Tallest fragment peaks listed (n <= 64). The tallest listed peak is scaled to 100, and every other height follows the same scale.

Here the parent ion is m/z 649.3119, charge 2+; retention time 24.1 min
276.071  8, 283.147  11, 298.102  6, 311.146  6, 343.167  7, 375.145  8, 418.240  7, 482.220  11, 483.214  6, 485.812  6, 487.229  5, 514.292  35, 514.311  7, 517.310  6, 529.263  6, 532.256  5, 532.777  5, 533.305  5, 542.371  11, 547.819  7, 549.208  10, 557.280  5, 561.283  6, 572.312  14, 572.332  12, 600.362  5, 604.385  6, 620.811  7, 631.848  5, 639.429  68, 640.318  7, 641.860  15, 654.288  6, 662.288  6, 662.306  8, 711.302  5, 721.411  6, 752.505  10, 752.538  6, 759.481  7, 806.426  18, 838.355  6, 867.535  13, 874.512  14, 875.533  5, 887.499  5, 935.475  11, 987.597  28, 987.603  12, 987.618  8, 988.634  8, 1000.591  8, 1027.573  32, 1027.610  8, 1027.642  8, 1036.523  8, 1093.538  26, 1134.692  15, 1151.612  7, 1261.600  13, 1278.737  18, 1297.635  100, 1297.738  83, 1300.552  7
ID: GFGTESFGPDRK
ID confidence: highly likely
Modified residues: none; Chemical formula: C57H84N16O19; Monoisotopic mass: 1296.6099 Da; Neutral mass: 1296.609 Da; Order taken from the database: S6-F7, G8-P9, D10-K12
Identified fragments:
418.240: y3
572.312: y5
806.426: y7
935.475: y8
1036.523: y9
1093.538: y10
620.811: y11^2+
640.318: prec-18^2+
1297.635: prec

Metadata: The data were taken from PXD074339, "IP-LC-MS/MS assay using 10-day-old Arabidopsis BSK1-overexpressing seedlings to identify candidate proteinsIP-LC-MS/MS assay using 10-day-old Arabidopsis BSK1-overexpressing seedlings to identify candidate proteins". Biological source: Arabidopsis thaliana. Sample details: material: seedlings; time: 10 days; extract: anti-GFP immunoprecipitation. Proteins were cut into peptides with trypsin. How were the spectra acquired? On timsTOF Pro, using CID.